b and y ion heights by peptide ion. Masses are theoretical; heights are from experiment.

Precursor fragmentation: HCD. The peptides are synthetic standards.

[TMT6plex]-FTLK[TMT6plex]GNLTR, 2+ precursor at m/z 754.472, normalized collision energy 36
[175.119:100] y1
[276.167:17] y2
[377.239:53] b1
[389.251:11] y3
[459.290:5] y6(2+)
[474.818:11] b4(2+)
[478.286:30] b2
[515.832:10] y7(2+)
[566.356:24] y8(2+)
[591.370:16] b3
[616.892:30] b7(2+)
[667.416:39] b8(2+)
[917.573:19] y6
[948.628:21] b4
[1005.650:7] b5
[1030.657:28] y7
[1119.693:20] b6
[1131.705:74] y8
[1232.777:19] b7

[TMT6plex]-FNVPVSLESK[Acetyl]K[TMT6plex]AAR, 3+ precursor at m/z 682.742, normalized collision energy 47
[175.119:31] y1
[246.156:5] y2
[317.193:7] y3
[337.729:1] y4(2+)
[377.239:40] b1
[422.782:1] y5(2+)
[466.298:6] y6(2+)
[491.282:100] b2
[590.350:52] b3
[630.877:2] y9(2+)
[674.451:3] y4
[687.403:2] b4
[728.938:5] y11(2+)
[786.471:5] b5
[844.557:1] y5
[873.503:3] b6
[931.589:6] y6
[1060.631:3] y7
[1173.715:2] y8
[1260.747:5] y9
[1359.816:2] y10
[1456.869:7] y11

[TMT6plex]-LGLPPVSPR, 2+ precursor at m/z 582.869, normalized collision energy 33
[175.119:13] y1
[272.172:15] y2
[326.692:3] y6(2+)
[343.254:39] b1
[359.204:6] y3
[400.276:33] b2
[513.360:100] b3
[555.325:8] y5
[610.413:6] b4
[652.378:89] y6
[765.462:7] y7
[806.534:16] b6
[822.483:45] y8
[893.566:22] b7
[990.619:3] b8

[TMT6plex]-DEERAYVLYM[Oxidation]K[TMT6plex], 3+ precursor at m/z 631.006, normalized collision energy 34
[343.691:8] y3(2+)
[345.197:38] b1
[376.276:100] y1
[380.195:48] b4(2+)
[415.714:15] b5(2+)
[474.240:46] b2
[497.246:38] b6(2+)
[523.311:21] y2
[546.780:46] b7(2+)
[603.322:73] b8(2+)
[644.868:10] y8(2+)
[684.854:33] b9(2+)
[686.374:19] y3
[709.389:17] y9(2+)
[773.910:8] y10(2+)
[898.527:6] y5
[993.484:4] b6
[1092.552:6] b7
[1132.627:2] y7
[1205.636:4] b8

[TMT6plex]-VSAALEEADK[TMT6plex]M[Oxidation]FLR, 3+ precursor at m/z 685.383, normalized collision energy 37
[175.119:95] y1
[288.203:11] y2
[329.239:72] b1
[416.271:31] b2
[435.271:18] y3
[470.286:46] y5(2+)
[487.308:43] b3
[527.799:3] y6(2+)
[558.345:100] b4
[563.318:13] y7(2+)
[582.307:3] y4
[627.839:10] y8(2+)
[671.429:69] b5
[692.361:3] y9(2+)
[736.922:46] b10(2+)
[748.903:3] y10(2+)
[784.421:7] y11(2+)
[800.472:61] b6
[810.439:15] b11(2+)
[819.940:2] y12(2+)
[863.456:15] y13(2+)
[883.974:10] b12(2+)
[929.514:30] b7
[940.516:15] b13(2+)
[1000.551:11] b8
[1115.578:62] b9
[1254.671:2] y8
[1383.714:2] y9

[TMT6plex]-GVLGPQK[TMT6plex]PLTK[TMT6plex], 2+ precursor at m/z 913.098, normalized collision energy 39
[287.192:45] b1
[376.276:41] y1
[386.260:52] b2
[477.323:17] y2
[499.344:53] b3
[556.366:58] b4
[569.871:20] b7(2+)
[635.418:21] y7(2+)
[663.929:16] y8(2+)
[687.460:100] y4
[781.477:24] b6
[1138.735:26] b7
[1326.851:27] y8

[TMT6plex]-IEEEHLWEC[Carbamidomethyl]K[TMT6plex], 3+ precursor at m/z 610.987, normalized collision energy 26
[376.276:7] y1
[426.218:5] y4(2+)
[434.224:100] b5(2+)
[472.297:2] b2
[482.760:4] y5(2+)
[490.766:50] b6(2+)
[536.306:28] y2
[551.289:4] y6(2+)
[583.806:17] b7(2+)
[601.339:8] b3
[615.811:7] y7(2+)
[648.327:25] b8(2+)
[665.349:41] y3
[728.342:3] b9(2+)
[730.382:27] b4
[851.428:60] y4
[867.441:17] b5
[964.512:11] y5
[980.525:7] b6

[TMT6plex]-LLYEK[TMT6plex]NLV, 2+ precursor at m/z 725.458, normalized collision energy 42
[231.170:40] y2
[343.254:100] b1
[456.338:54] b2
[619.402:15] b3
[702.471:11] y4
[748.444:16] b4
[831.514:5] y5
[994.577:4] y6
[1107.661:2] y7

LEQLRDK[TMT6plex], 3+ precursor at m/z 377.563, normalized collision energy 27
[243.134:5] b2
[324.206:3] y3(2+)
[376.276:4] y1
[378.206:3] b6(2+)
[380.748:10] y4(2+)
[444.777:69] y5(2+)
[491.303:3] y2
[509.298:100] y6(2+)

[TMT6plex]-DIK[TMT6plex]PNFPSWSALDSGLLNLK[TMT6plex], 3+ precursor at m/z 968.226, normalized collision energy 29
[345.197:32] b1
[376.276:100] y1
[408.273:32] b3(2+)
[458.281:15] b2
[489.360:44] y2
[513.821:46] b5(2+)
[587.355:88] b6(2+)
[603.403:66] y3
[635.882:10] b7(2+)
[679.398:52] b8(2+)
[716.487:49] y4
[772.437:28] b9(2+)
[815.539:41] b3
[815.953:41] b10(2+)
[829.571:9] y5
[851.472:35] b11(2+)
[886.592:20] y6
[908.014:9] b12(2+)
[965.527:28] b13(2+)
[973.624:43] y7

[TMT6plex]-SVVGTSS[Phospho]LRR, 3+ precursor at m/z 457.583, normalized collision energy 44
[166.114:2] y2(2+)
[175.119:62] y1
[222.656:7] y3(2+)
[317.202:49] b1
[331.220:2] y2
[416.271:100] b2
[515.339:21] b3
[572.361:25] b4
[673.408:3] b5

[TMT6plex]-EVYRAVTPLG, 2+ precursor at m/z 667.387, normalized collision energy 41
[189.123:27] y2
[286.176:100] y3
[359.213:84] b1
[387.224:20] y4
[424.745:32] b5(2+)
[458.281:93] b2
[474.279:18] b6(2+)
[524.803:20] b7(2+)
[573.329:20] b8(2+)
[621.345:55] b3
[629.871:14] b9(2+)
[713.430:16] y7
[777.446:18] b4
[848.483:25] b5
[876.494:27] y8
[947.551:18] b6
[975.562:77] y9
[1048.599:25] b7

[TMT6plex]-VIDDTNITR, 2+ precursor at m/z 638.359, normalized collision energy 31
[175.119:43] y1
[276.167:5] y2
[329.239:41] b1
[389.251:3] y3
[442.323:15] b2
[557.350:50] b3
[604.341:100] y5
[672.377:89] b4
[719.368:58] y6
[773.424:9] b5
[834.395:20] y7
[887.467:48] b6
[947.479:58] y8
[1000.551:23] b7
[1101.599:22] b8

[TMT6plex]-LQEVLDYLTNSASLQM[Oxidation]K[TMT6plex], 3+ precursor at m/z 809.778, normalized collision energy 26
[326.189:17] y3(2+)
[376.276:46] y1
[382.731:13] y4(2+)
[426.247:17] y5(2+)
[461.765:9] y6(2+)
[505.281:9] y7(2+)
[523.311:70] y2
[562.303:6] y8(2+)
[600.355:8] b3
[612.826:8] y9(2+)
[651.370:100] y3
[669.368:3] y10(2+)
[699.424:24] b4
[764.454:43] y4
[812.508:25] b5
[851.486:88] y5
[922.523:39] y6
[927.535:85] b6
[1009.555:23] y7
[1090.598:73] b7
[1123.598:23] y8
[1203.682:59] b8
[1224.646:20] y9
[1304.730:23] b9
[1418.773:8] b10
[1505.805:7] b11
[1576.842:4] b12